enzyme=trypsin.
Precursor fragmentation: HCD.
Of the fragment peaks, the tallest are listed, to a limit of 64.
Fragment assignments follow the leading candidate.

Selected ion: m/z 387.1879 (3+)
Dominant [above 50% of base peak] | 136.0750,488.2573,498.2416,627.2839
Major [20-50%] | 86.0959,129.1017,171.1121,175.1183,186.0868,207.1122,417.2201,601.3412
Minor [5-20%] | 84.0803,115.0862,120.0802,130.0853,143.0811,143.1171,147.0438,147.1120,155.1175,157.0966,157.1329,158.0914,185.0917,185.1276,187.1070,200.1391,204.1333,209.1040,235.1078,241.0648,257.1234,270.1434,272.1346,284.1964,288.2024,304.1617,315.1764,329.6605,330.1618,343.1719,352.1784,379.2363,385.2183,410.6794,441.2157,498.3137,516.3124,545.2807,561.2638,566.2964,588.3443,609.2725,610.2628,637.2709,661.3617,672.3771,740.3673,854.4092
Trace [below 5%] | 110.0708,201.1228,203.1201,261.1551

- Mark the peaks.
  175.1183: y1 +R
304.1617: y2 +E
441.2157: y3 +H
498.2416: y4 +G
627.2839: y5 +E
740.3673: y6 +I
854.4092: y7 +N
235.1078: b2 +YA
158.0914: y1-NH3
609.2725: y5-H2O
610.2628: y5-NH3
207.1122: a2
115.0862: int AA-CO
143.0811: int AA
186.0868: int AN
257.1234: int AAN
86.0959: Imm-L/I
110.0708: Imm-H
136.0750: Imm-Y

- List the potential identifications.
  - YAANIEGHER, 0.99

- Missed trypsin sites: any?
  It has none.

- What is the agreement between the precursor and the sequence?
  Theoretical m/z = 387.1879, thus error = +0.1 ppm.

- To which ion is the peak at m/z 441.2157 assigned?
  m/z 441.2157 is assigned as y3, that is, the last 3 residues (HER), charge 1+.

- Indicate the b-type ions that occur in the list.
  b2.